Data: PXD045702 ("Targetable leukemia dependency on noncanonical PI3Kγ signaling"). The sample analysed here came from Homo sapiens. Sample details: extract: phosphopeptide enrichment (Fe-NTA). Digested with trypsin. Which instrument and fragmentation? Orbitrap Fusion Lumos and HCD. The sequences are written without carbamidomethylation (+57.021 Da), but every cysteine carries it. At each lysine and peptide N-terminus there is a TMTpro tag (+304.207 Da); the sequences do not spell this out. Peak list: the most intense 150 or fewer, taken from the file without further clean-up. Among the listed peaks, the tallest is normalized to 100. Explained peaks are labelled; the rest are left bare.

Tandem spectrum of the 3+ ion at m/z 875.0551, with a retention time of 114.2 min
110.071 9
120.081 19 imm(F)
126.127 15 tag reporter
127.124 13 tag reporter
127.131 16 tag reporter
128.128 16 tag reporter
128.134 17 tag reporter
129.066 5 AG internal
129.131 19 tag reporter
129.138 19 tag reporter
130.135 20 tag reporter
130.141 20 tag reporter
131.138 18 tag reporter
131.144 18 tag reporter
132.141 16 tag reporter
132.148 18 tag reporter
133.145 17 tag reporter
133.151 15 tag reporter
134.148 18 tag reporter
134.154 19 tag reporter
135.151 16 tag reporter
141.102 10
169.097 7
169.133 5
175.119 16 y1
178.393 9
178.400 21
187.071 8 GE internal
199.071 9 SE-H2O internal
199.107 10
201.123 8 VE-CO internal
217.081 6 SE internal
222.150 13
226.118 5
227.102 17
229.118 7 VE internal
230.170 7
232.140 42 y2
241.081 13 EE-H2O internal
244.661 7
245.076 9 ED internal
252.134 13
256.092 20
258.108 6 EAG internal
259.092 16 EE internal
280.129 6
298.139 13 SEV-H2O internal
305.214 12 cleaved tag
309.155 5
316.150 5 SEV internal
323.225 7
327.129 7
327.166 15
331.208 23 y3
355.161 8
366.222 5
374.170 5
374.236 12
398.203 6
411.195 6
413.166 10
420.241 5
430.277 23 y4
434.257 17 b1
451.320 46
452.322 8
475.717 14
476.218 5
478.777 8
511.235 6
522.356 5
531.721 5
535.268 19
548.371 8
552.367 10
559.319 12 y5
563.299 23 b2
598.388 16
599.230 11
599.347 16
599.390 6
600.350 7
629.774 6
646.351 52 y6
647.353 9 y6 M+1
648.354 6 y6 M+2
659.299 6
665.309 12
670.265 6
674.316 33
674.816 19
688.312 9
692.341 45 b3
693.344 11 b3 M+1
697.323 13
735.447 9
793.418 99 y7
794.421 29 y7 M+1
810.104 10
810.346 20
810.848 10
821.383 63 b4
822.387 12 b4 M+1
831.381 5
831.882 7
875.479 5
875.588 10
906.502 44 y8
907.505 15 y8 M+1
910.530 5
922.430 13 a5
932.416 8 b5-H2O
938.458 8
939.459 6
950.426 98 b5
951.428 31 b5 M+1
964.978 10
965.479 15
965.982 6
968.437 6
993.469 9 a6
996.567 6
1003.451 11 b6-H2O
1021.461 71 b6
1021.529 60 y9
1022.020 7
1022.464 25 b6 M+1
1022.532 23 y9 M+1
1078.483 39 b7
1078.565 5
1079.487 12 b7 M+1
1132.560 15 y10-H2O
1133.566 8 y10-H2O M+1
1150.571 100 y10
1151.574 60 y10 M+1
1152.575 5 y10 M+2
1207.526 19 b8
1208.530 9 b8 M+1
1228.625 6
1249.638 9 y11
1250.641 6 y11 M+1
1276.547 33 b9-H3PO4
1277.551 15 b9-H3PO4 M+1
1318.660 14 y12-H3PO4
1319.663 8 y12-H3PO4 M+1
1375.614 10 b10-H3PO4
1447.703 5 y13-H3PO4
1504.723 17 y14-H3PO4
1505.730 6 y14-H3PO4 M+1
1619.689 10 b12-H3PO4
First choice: EEEEEAGES[Phospho]VEDIFSEVVGR (confident)
Molecular formula: C101[13C]7H169N24[15N]2O47P
Monoisotopic mass: 2622.1547 Da
Precursor mass error: -4.3 ppm
Intensity explained: 71%
Protein's organism: Homo sapiens
Measured neutral mass: 2622.143 Da